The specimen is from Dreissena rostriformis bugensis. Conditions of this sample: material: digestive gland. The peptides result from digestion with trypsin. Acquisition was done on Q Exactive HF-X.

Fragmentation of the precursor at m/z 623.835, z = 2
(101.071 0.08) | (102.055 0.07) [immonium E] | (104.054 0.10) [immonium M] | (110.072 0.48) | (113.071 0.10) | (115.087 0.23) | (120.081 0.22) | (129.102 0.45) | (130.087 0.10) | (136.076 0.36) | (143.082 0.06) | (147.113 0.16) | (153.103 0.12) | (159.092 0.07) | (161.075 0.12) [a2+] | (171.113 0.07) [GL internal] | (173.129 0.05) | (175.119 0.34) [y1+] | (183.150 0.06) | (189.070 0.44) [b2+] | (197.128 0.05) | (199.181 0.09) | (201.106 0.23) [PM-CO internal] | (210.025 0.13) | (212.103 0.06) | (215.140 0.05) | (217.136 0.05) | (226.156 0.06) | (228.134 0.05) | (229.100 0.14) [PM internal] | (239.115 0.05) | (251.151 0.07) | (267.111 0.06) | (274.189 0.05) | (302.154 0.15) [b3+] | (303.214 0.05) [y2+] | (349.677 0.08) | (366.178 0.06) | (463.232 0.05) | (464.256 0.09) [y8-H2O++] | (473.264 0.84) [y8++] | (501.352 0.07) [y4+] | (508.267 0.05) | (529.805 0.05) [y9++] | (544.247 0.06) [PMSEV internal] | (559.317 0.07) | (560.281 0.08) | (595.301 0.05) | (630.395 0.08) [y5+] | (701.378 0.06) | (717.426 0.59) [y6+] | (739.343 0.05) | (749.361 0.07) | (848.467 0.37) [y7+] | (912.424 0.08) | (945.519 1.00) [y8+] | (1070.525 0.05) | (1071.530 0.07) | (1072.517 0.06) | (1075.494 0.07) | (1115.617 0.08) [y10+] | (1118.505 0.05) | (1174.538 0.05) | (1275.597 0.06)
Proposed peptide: MGLPMSEVVKR, probability 99%
Formula: C53H95N15O15S2
Theoretical neutral mass: 1245.6573 Da
Cleavages seen: 9 of 10
Observed mass: 1245.655 Da
Residues the ladder does not order: none
Probably mixed in: HEVPPHVFAITDNAYR/3 at m/z 622.65, with b2+ 267.11, b3+ 366.18, b4+ 463.23, b5+ 560.28, y6+ 739.34, y9+ 1070.53